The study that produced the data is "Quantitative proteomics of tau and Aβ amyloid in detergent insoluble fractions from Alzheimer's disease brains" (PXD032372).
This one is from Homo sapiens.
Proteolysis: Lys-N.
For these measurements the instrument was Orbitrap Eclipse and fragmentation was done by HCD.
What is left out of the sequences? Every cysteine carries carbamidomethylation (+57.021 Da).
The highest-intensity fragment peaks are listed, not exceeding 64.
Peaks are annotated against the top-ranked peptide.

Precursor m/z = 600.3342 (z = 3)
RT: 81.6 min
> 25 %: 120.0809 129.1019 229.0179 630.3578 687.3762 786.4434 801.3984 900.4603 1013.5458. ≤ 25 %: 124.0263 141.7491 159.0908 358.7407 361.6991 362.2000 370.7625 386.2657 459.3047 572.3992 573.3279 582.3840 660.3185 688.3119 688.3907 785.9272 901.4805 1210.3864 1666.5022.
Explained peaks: y5 (573.3279); y6 +G (630.3578); y7 +G (687.3762); y8 +V (786.4434); b6 (688.3119); b7 +I (801.3984); b8 +V (900.4603); b9 +L (1013.5458); b15²⁺ (785.9272); a6 (660.3185)
First choice: KSDIDEIVLVGGSTRIP, very high
Elemental formula: C78H135N21O27; Explained intensity: 52%; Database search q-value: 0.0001; Protein match: Endoplasmic reticulum chaperone BiP (HSPA5, P11021); Species: Homo sapiens; Residues the ladder does not order: K1-E6, S13-R15, I16-P17